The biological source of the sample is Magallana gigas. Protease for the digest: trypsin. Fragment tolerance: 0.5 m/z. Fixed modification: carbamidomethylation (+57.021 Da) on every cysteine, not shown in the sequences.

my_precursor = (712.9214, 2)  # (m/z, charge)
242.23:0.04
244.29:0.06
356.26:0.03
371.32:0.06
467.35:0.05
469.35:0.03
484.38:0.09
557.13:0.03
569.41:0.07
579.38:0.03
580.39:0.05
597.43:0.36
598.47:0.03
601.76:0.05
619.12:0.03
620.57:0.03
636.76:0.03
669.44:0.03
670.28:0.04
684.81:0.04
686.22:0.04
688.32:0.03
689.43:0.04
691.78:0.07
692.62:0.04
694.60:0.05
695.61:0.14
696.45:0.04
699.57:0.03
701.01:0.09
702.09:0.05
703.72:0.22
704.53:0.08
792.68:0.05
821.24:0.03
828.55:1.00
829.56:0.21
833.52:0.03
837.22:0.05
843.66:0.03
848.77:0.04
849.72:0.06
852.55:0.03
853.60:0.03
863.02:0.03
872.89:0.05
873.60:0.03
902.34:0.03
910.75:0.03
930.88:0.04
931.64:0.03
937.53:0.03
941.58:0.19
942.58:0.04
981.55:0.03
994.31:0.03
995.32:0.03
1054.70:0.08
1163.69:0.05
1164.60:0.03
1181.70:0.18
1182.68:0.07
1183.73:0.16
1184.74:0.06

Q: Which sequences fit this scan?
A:
#1 LQELLPSSITVPK	99%

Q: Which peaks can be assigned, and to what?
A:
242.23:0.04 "b2"
244.29:0.06 "y2"
356.26:0.03 "none"
371.32:0.06 "b3"
467.35:0.05 "b4-NH3"
469.35:0.03 "none"
484.38:0.09 "b4"
557.13:0.03 "none"
569.41:0.07 "a5"
579.38:0.03 "b5-H2O"
580.39:0.05 "b5-NH3"
597.43:0.36 "b5"
598.47:0.03 "b5 isotope"
601.76:0.05 "none"
619.12:0.03 "none"
620.57:0.03 "none"
636.76:0.03 "none"
669.44:0.03 "none"
670.28:0.04 "none"
684.81:0.04 "none"
686.22:0.04 "none"
688.32:0.03 "none"
689.43:0.04 "none"
691.78:0.07 "none"
692.62:0.04 "none"
694.60:0.05 "b6"
695.61:0.14 "none"
696.45:0.04 "none"
699.57:0.03 "none"
701.01:0.09 "none"
702.09:0.05 "none"
703.72:0.22 "p-H2O++"
704.53:0.08 "none"
792.68:0.05 "none"
821.24:0.03 "none"
828.55:1.00 "y8"
829.56:0.21 "y8 isotope"
833.52:0.03 "none"
837.22:0.05 "none"
843.66:0.03 "none"
848.77:0.04 "none"
849.72:0.06 "none"
852.55:0.03 "none"
853.60:0.03 "none"
863.02:0.03 "none"
872.89:0.05 "none"
873.60:0.03 "none"
902.34:0.03 "none"
910.75:0.03 "none"
930.88:0.04 "none"
931.64:0.03 "none"
937.53:0.03 "none"
941.58:0.19 "y9"
942.58:0.04 "y9 isotope"
981.55:0.03 "b9"
994.31:0.03 "none"
995.32:0.03 "none"
1054.70:0.08 "none"
1163.69:0.05 "b11-H2O"
1164.60:0.03 "b11-H2O isotope"
1181.70:0.18 "b11"
1182.68:0.07 "b11 isotope"
1183.73:0.16 "y11"
1184.74:0.06 "y11 isotope"

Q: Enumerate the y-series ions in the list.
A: y2, y8, y9 and y11.

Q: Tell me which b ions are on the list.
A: b2, b3, b4, b5, b6, b9 and b11.

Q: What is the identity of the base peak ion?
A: Peak at m/z 828.55, assigned y8: the last 8 residues (PSSITVPK), charge 1+.

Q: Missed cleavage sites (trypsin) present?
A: No, none.